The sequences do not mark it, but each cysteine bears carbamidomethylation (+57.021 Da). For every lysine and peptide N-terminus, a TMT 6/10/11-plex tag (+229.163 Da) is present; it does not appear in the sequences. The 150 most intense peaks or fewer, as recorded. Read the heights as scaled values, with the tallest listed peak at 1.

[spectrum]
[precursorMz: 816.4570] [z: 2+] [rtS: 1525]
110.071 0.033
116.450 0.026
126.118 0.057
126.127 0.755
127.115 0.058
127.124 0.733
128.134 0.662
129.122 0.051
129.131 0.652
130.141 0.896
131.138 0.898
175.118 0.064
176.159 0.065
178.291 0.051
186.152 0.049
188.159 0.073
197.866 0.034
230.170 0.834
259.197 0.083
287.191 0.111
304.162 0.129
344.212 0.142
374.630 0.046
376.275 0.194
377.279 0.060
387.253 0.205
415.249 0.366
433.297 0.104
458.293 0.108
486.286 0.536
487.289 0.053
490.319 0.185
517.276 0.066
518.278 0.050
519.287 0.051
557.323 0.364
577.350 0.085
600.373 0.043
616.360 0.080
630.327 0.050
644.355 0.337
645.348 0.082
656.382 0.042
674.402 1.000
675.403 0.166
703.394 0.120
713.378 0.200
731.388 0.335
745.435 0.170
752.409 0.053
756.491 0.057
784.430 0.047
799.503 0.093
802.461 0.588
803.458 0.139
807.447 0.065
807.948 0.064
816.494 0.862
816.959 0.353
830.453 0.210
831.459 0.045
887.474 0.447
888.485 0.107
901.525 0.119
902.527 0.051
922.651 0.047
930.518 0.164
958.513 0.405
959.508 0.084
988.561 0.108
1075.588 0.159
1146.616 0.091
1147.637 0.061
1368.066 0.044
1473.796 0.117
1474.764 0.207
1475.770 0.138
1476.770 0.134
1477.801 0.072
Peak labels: y5 674.402, reporter ion 131.138, reporter ion 130.141, tag ion 230.170, reporter ion 126.127, reporter ion 127.124, reporter ion 128.134, reporter ion 129.131, y7 802.461, b4 486.286, b9 887.474, b10 958.513, b3 415.249, b5 557.323, b6 644.355, b7 731.388, b8 830.453, a3 387.253, b7-H2O 713.378, y1 376.275, y3 490.319, y6 745.435, y5 isotope 675.403, a10 930.518, y10 1075.588, b2 344.212, y7 isotope 803.458, a7 703.394, y8 901.525, b1 287.191, y9 988.561, a4 458.293, b9 isotope 888.485, y2 433.297, y4 577.350, b10 isotope 959.508, a1 259.197, a6 616.360, p-H2O 2+ 807.447, p-H2O 2+ isotope 807.948, y1 isotope 377.279, reporter ion 126.118, b4 isotope 487.289, y8 isotope 902.527, b8 isotope 831.459
Leading candidate: GGAAASSVGAPSGGK
Estimated probability: 99%
Also possible: n/a
Modified residues: only the fixed ones; Molecular formula: C63[13C]8H120N18[15N]2O23; Calculated mass: 1630.9044 Da; Intensity explained: 79%; Bonds covered: 14 of 14; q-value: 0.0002; Source protein: Atrophin-1 (Atn1, O35126); Position in protein: 239-253; Order not fixed by the main ion series: none

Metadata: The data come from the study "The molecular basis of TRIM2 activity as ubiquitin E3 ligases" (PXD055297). The study covers Homo sapiens and Mus musculus. Recorded for this sample: method: TMT isobaric labelling, high pH reversed-phase fractionation, nanoLC-MS/MS DDA; fraction: fraction 10. Digestion enzyme: trypsin. Dissociation method: HCD.